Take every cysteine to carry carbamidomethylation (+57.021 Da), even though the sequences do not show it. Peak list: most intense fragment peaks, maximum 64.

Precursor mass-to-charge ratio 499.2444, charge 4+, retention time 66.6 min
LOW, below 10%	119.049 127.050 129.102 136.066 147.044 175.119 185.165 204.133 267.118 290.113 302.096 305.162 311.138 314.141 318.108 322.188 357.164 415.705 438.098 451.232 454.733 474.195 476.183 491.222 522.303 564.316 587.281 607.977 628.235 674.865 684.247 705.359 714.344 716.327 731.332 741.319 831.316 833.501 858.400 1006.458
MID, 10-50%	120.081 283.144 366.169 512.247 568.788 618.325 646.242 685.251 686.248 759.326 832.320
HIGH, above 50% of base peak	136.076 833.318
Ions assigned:
y9++: 568.788
y10++: 618.325
immonium F: 120.081
b7+: 759.326
y8++: 512.247
b6+: 646.242
y1+: 175.119
y7++: 454.733
a7+: 731.332
y4+: 522.303
y2+: 322.188
y15+++: 607.977
b8+: 858.400
int. DRDS: 474.195
b7-H2O+: 741.319
y2-NH3+: 305.162
y8-NH3+: 1006.458
y11++: 674.865
b6-H2O+: 628.235
Candidates, best first:
1. GDDRDSLVIDRDDTVFR: secure
Modified residues: none
Theoretical neutral mass: 1992.9501 Da
Precursor mass error: -0.8 ppm
Explained intensity: 34%
Bonds covered: 9 of 16
Observed mass: 1992.948 Da

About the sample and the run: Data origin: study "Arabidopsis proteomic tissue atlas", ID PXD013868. Sampled organism(s): Arabidopsis thaliana. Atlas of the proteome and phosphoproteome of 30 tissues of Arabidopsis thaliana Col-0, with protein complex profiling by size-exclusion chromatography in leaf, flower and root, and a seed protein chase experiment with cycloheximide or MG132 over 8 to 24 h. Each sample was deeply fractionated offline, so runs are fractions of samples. Conditions of this sample: strain: Columbia-0; genotype: wild type. Proteins were digested with trypsin. Instrument: Q Exactive HF; fragmentation: HCD.